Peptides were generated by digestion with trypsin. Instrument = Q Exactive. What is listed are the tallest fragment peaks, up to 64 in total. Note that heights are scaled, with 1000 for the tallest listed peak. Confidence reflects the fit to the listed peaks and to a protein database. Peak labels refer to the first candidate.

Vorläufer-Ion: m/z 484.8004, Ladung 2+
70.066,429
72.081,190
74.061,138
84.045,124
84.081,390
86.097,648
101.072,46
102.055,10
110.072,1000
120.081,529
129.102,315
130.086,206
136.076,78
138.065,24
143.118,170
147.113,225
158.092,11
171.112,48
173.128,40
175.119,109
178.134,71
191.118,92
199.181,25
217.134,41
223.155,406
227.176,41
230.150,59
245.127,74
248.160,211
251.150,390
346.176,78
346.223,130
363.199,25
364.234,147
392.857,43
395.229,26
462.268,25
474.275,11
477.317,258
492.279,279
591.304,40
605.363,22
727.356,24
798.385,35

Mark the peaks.
147.113: y(1)+
248.160: y(2)+
395.229: y(3)+
492.279: y(4)+
605.363: y(5)+
251.150: b(2)+
364.234: b(3)+
477.317: b(4)+
129.102: y(1)-H2O+
130.086: y(1)-NH3+
230.150: y(2)-H2O+
474.275: y(4)-H2O+
346.223: b(3)-H2O+
223.155: a(2)+
199.181: int. LI-CO
217.134: int. PF-CO
227.176: int. LI
245.127: int. PF
346.176: int. PFT
70.066: imm P
74.061: imm T
84.081: imm K-NH3
86.097: imm L/I
110.072: imm H
120.081: imm F

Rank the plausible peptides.
#1 HLILPFTK (confident)